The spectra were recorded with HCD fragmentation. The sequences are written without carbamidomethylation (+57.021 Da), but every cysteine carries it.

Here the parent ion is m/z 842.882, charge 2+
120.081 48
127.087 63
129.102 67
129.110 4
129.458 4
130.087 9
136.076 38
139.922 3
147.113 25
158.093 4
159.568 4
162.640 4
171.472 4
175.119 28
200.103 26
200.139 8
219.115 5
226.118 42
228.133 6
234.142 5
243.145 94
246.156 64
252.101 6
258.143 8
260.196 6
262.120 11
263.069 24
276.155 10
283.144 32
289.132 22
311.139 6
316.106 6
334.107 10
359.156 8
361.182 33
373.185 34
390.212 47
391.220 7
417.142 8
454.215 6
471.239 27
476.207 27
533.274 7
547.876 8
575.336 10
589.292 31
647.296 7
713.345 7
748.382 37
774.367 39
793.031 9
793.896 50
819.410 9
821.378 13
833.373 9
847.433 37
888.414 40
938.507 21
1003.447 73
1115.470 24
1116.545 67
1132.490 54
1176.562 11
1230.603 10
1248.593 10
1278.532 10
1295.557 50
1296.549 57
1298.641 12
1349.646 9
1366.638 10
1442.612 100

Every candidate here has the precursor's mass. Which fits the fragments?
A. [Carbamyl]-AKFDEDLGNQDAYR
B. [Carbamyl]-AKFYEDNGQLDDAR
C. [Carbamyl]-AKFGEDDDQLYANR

B ([Carbamyl]-AKFYEDNGQLDDAR). Per candidate, the matched b and y ions number 5 for A, 13 for B and 5 for C.

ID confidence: 0.99
Assignments: {"120.08": "imm(F)", "136.08": "imm(Y)", "158.09": "y1-NH3", "175.12": "y1", "226.12": "b2-NH3", "243.15": "b2", "246.16": "y2", "283.14": "int FY-CO", "311.14": "int FY", "361.18": "y3", "373.19": "b3-NH3", "390.21": "b3", "476.21": "y4", "589.29": "y5", "774.37": "y7", "888.41": "y8", "1003.45": "y9", "1115.47": "y10-NH3", "1132.49": "y10", "1278.53": "y11-NH3", "1295.56": "y11", "1296.55": "y11 13C", "1442.61": "y12"}